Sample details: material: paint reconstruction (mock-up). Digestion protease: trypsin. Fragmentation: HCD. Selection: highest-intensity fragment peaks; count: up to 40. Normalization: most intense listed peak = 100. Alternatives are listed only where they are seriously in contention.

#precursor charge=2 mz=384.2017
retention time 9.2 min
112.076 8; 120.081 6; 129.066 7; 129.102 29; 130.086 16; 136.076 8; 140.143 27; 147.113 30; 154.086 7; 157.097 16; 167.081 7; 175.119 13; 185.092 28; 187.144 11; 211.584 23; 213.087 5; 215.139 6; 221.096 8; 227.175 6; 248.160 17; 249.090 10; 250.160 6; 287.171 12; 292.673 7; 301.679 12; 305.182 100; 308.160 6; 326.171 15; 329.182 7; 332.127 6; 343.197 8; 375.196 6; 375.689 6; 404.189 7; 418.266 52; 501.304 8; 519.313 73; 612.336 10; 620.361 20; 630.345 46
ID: M(ox)TTIGTK
Estimated confidence: very strong
Also possible: n/a
Mods: oxidation on M1; Cleavages seen: 6 of 6; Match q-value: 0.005; Order taken from the database: none
Marked peaks: 129.102 y1-H2O; 130.086 y1-NH3; 147.113 y1; 185.092 b2-CH4SO; 187.144 int(TI-CO); 215.139 int(TI); 221.096 a2; 248.160 y2; 249.090 b2; 287.171 y3-H2O; 301.679 y6-H2O++; 305.182 y3; 332.127 b3-H2O; 375.196 precursor-H2O++; 375.689 precursor-NH3++; 418.266 y4; 501.304 y5-H2O; 519.313 y5; 620.361 y6